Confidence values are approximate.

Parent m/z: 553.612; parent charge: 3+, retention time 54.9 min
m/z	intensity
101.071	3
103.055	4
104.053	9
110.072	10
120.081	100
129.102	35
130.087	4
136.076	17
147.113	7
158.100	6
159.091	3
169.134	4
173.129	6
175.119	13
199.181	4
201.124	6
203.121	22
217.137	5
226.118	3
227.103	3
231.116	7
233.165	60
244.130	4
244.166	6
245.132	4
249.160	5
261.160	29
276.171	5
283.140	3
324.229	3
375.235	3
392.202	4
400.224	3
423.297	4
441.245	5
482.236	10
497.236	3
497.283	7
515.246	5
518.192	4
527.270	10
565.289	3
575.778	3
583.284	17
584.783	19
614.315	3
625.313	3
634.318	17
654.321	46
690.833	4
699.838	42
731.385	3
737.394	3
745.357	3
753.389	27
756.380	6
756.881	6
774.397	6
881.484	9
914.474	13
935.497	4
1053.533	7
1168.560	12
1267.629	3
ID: FLMVDGDKVATGSYR
Confidence: 99%
Modifications: none
Chemical formula: C73H115N19O23S
Explained intensity: 74%
Backbone bonds with an ion: 11 of 14
Protein: Protein FAM83F (FAM83F, Q8NEG4)
Protein positions: 246-260
Taxon: Homo sapiens
Order not shown by the fragments: G6-D7, G12-Y14
Assignments: {"104.053": "immonium M", "120.081": "immonium F", "136.076": "immonium Y", "175.119": "y1", "203.121": "int(MV-CO)", "217.137": "int(LM-CO)", "231.116": "int(MV)", "233.165": "a2", "244.130": "int(DK)", "245.132": "int(LM)", "261.160": "b2", "283.140": "y5-H2O++", "392.202": "b3", "441.245": "y8++", "482.236": "y4", "527.270": "y10++", "575.778": "y11-H2O++", "583.284": "y5", "584.783": "y11++", "625.313": "y12-H2O++", "634.318": "y12++", "654.321": "y6", "690.833": "y13-H2O++", "699.838": "y13++", "753.389": "y7", "756.380": "y14++", "756.881": "y14++ 13C", "881.484": "y8", "1053.533": "y10", "1168.560": "y11", "1267.629": "y12"}

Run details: Species: Homo sapiens. The sample: material: bladder tissue; method: LC-MS/MS, Q Exactive HF. The peptides result from digestion with trypsin. Precursor fragmentation: HCD.